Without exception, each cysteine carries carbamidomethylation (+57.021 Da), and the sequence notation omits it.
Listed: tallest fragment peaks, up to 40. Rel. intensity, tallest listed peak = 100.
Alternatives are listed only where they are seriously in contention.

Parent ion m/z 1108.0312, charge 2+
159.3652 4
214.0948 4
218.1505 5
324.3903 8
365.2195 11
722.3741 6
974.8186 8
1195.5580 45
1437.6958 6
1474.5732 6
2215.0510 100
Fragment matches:
y2+ 218.15
y3+ 365.22
y6+ 722.37
y10+ 1195.56
y12+ 1437.70
prec+ 2215.05
Assignment: LSEEYGVNKPFNDDELFAK, probability 0.90
Modifications: none; Elemental formula: C100H147N23O34; Precursor error: -0.1 ppm; Explained intensity: 85%; Bonds covered: 5 of 18; Source protein: Predicted metalloprotease, contains C-terminal PDZ domain (SAMN05444388_105107, A0A1M5NS18); Residues: 440-458; Taxon: Flavobacterium johnsoniae; Stretches of unproven order: L1-V7, N8-K9, P10-D13, D14-L16, A18-K19

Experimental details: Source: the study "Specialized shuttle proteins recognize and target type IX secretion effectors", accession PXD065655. The sample originates from Flavobacterium johnsoniae. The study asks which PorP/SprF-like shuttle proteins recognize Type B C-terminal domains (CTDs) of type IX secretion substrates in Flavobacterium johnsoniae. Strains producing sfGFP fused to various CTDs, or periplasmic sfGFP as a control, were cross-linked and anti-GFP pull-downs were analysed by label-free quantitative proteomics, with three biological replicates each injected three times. Digestion enzyme: trypsin. The instrument in this experiment was Q Exactive Plus. Where isotope peaks gave a fragment's charge, it was converted to its singly charged m/z.